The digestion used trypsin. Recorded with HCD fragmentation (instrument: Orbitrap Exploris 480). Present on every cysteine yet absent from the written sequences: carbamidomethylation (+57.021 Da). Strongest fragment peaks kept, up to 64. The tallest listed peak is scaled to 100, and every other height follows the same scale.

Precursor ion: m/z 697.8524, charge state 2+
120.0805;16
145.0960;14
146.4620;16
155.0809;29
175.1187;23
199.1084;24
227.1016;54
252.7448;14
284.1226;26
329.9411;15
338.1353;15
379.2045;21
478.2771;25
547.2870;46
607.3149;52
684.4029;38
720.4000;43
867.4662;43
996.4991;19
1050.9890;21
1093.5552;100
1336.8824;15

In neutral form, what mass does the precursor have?
M = (m/z − 1.00728) × 2 = 1393.690 Da.

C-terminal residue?
Arginine, symbol R.

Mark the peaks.
y1 = 175.12 | y3 = 379.20 | y4 = 478.28 | y5 = 607.31 | y6 = 720.40 | y7 = 867.47 | y8 = 996.50 | y9 = 1093.56 | y9++ = 547.29 | b2-H2O = 155.08 | b3-H2O = 284.12 | a2 = 145.10 | internal EP-CO = 199.11 | internal EP = 227.10 | imm(F) = 120.08

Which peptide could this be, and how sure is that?
ATEPEFIEVFGR
Probability: 0.99

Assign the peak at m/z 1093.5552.
That's y9 at m/z 1093.5552, in other words the last 9 residues (PEFIEVFGR), charge 1+.

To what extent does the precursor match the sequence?
m/z calculated: 697.8512. Resulting error: +1.8 ppm.

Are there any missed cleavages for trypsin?
None present.